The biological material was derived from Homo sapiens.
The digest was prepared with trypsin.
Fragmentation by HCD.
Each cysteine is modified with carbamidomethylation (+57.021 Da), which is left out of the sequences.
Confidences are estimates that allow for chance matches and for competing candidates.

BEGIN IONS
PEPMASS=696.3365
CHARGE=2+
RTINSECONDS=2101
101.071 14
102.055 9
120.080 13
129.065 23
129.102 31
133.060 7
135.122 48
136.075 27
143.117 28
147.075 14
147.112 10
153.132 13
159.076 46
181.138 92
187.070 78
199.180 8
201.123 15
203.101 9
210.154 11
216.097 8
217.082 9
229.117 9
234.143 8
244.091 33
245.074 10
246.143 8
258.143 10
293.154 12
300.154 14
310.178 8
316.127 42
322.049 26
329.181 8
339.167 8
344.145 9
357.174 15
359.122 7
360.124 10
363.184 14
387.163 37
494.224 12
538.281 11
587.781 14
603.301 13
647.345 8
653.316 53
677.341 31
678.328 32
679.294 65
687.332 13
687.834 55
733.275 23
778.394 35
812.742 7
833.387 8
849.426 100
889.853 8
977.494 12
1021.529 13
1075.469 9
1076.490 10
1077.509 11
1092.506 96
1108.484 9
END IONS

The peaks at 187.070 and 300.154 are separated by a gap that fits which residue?
The two peaks differ by 113.084; this matches leucine or isoleucine (L/I), residue mass 113.084.

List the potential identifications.
DALN[Deamidated]QATSQVESK
Posterior probability: 90%
Next best: DALNQ[Deamidated]ATSQVESK, probability 5%
Localization is not certain.

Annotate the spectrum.
147.11 y1; 234.14 y2; 363.18 y3; 677.34 y6; 778.39 y7; 849.43 y8; 977.49 y9; 1092.51 y10; 603.30 y11^2; 187.07 b2; 300.15 b3; 129.10 y1-H2O; 1075.47 y10-NH3; 159.08 a2; 687.33 p-H2O^2; 357.17 internal-LN[Deamidated]Q; 101.07 immonium Q; 102.06 immonium E

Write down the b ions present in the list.
b2 and b3.

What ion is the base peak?
m/z 849.426 corresponds to y8, i.e. the last 8 residues (ATSQVESK), charge 1+.